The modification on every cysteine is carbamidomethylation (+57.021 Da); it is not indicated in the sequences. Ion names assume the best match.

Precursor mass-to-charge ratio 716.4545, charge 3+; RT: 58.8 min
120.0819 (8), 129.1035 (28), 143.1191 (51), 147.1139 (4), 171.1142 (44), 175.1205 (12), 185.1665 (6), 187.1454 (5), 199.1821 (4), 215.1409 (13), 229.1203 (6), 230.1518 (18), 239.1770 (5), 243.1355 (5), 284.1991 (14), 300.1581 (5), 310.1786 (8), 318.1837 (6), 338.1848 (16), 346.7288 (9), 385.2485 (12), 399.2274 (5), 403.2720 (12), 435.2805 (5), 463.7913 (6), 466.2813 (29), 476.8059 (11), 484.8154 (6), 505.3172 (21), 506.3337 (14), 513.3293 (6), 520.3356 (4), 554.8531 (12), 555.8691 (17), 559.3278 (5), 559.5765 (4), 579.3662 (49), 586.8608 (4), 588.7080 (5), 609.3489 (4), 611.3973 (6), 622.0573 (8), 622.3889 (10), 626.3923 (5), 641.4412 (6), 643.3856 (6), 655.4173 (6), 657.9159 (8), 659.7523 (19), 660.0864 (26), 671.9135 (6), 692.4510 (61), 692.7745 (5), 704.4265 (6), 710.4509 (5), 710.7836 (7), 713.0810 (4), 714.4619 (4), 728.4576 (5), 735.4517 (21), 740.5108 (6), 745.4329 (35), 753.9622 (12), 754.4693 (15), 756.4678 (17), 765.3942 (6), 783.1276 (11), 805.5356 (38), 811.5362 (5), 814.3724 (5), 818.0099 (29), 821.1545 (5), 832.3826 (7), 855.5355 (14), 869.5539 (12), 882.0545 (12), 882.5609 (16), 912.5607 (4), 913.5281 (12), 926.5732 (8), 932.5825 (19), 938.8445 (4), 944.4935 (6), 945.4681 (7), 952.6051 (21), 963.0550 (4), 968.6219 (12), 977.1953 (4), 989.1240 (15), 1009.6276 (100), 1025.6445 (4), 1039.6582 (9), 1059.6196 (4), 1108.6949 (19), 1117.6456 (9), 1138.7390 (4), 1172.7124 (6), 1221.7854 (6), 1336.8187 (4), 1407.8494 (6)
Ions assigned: 120.0819 imm F | 143.1191 a2 | 171.1142 b2 | 175.1205 y1 | 187.1454 internal IT-CO | 215.1409 internal IT | 229.1203 internal DL | 230.1518 internal TK | 284.1991 b3 | 300.1581 internal ADL | 318.1837 internal GFL | 338.1848 y2 | 346.7288 y5++ | 385.2485 b4 | 399.2274 internal VADL | 403.2720 y6++ | 463.7913 b9++ | 466.2813 y3 | 476.8059 y7++ | 505.3172 y8++ | 520.3356 b10++ | 554.8531 y9++ | 579.3662 y4 | 611.3973 y10++ | 622.0573 y16+++ | 622.3889 y16+++ iso1 | 641.4412 b6 | 659.7523 y17+++ | 660.0864 y17+++ iso1 | 671.9135 b13++ | 692.4510 y5 | 692.7745 y18+++ | 704.4265 y12++ | 710.4509 p-H2O+++ | 710.7836 p-NH3+++ | 728.4576 b14++ | 740.5108 b7 | 753.9622 y13++ | 754.4693 y13++ iso1 | 805.5356 y6 | 818.0099 y14++ | 882.0545 y15++ | 882.5609 y15++ iso1 | 926.5732 b9 | 932.5825 y16++ | 952.6051 y7 | 989.1240 y17++ | 1009.6276 y8 | 1039.6582 b10 | 1108.6949 y9 | 1138.7390 b11 | 1221.7854 y10 | 1336.8187 y11 | 1407.8494 y12
Proposed sequence: AVITKKVADLVGFLLLKYR
Confidence: 0.99
Monoisotopic mass: 2146.3242 Da
Taxon: Homo sapiens
Measured neutral mass: 2146.342 Da

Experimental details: Source species: Homo sapiens. Digestion: trypsin. Precursor fragmentation: HCD.